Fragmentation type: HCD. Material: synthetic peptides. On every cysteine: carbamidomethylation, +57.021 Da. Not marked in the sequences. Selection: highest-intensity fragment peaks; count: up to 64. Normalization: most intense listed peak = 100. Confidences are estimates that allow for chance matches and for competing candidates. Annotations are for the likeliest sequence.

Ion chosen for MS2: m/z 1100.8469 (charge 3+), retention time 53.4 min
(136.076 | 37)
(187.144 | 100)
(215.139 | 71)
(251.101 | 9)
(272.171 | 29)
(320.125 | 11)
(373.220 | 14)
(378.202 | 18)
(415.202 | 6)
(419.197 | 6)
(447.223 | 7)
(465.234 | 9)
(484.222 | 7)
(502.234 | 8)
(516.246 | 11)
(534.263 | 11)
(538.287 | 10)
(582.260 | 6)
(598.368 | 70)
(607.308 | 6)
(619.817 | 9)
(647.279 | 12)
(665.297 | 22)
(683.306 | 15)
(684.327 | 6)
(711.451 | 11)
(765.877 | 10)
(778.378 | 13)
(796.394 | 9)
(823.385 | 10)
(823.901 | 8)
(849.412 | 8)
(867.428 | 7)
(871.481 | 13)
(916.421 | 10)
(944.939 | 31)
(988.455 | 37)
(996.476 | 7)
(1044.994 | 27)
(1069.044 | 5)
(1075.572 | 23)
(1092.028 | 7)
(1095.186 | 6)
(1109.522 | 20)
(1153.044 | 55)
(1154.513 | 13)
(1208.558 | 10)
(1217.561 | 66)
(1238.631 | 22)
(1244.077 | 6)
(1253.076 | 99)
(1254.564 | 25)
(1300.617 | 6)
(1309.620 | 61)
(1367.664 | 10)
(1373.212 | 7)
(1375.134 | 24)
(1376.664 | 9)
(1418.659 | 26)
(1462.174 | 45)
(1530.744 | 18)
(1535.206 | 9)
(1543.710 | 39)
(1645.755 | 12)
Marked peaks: 136.076 -> Y immonium | 187.144 -> a2 | 215.139 -> b2 | 251.101 -> YS internal | 272.171 -> y2 | 373.220 -> y3 | 378.202 -> b3 | 419.197 -> SSML internal | 447.223 -> b4-H2O | 465.234 -> b4 | 534.263 -> b5-H2O | 538.287 -> y9++ | 598.368 -> y5 | 619.817 -> y10++ | 665.297 -> b6-H2O | 683.306 -> b6 | 711.451 -> y6 | 765.877 -> y12++ | 778.378 -> b7-H2O | 796.394 -> b7 | 823.385 -> y13++ | 849.412 -> b8-H2O | 867.428 -> b8 | 871.481 -> y7 | 916.421 -> y14++ | 944.939 -> y15++ | 988.455 -> y16++ | 996.476 -> b9 | 1044.994 -> y17++ | 1075.572 -> y9 | 1095.186 -> precursor-NH3+++ | 1109.522 -> y18++ | 1153.044 -> y19++ | 1208.558 -> y20-H2O++ | 1217.561 -> y20++ | 1238.631 -> y10 | 1244.077 -> y21-H2O++ | 1253.076 -> y21++ | 1300.617 -> y22-H2O++ | 1309.620 -> y22++ | 1367.664 -> y11 | 1375.134 -> y23++ | 1418.659 -> y24++ | 1462.174 -> y25++ | 1530.744 -> y12 | 1535.206 -> y26-NH3++ | 1543.710 -> y26++ | 1645.755 -> y13
Peptide: TLYSSMLAESELSGWDYEYGFCLPKTPR, probability 99%
Modified residues: only the fixed ones | Chemical formula: C149H218N34O47S2 | Calculated mass: 3299.5155 Da | Precursor error: +1.0 ppm | Backbone bonds with an ion: 23 of 27 | Observed mass: 3299.519 Da